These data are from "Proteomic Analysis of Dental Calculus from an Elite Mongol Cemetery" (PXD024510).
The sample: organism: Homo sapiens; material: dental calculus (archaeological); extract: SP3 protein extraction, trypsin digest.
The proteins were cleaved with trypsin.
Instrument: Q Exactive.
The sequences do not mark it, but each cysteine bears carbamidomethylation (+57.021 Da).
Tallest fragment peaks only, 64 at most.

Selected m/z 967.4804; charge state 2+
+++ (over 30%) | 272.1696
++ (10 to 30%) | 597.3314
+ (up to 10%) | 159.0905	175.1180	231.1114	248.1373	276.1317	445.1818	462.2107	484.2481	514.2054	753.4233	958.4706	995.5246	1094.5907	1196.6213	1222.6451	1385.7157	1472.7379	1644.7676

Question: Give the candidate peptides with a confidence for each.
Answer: QFWSYQVNQGVLPDPR
Probability correct: 99%

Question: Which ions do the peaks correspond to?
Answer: 159.0905 = Imm-W; 175.1180 = y1; 248.1373 = a2; 272.1696 = y2; 276.1317 = b2; 445.1818 = b3-NH3; 462.2107 = b3; 484.2481 = y4; 597.3314 = y5; 753.4233 = y7; 958.4706 = parent-H2O^2; 995.5246 = y9; 1094.5907 = y10; 1222.6451 = y11; 1385.7157 = y12; 1472.7379 = y13; 1644.7676 = b14-H2O

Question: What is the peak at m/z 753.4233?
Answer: mz=753.4233; ion=y7; description=the last 7 residues (GVLPDPR), charge 1+

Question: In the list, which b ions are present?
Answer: b2 and b3.

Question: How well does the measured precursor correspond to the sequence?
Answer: Error -1.0 ppm vs. calculated m/z 967.4814.